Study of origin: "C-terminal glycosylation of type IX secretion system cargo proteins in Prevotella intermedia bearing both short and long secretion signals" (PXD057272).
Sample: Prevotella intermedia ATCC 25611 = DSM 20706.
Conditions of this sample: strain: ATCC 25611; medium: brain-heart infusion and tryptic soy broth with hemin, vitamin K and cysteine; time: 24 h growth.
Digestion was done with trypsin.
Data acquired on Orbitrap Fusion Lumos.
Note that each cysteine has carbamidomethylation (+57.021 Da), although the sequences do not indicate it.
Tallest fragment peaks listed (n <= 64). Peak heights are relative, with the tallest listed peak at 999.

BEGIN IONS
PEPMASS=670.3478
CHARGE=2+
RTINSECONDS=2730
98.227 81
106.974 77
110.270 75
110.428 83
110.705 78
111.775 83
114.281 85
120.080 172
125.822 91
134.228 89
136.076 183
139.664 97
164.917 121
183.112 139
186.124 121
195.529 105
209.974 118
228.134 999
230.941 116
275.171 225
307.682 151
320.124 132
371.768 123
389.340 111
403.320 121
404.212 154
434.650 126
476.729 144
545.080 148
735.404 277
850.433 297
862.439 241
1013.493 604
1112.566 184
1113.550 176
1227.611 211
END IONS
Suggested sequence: INVYDAFIEGAK (99%)
PTMs: none
Molecular formula: C62H94N14O19
Mass error: -0.7 ppm
Backbone bonds with an ion: 6 of 11
Neutral mass: 1338.681 Da
Annotation:
228.134 → b2
1013.493 → y9
850.433 → y8
735.404 → y7
275.171 → y3
1112.566 → y10
136.076 → Y immonium
120.080 → F immonium
404.212 → y4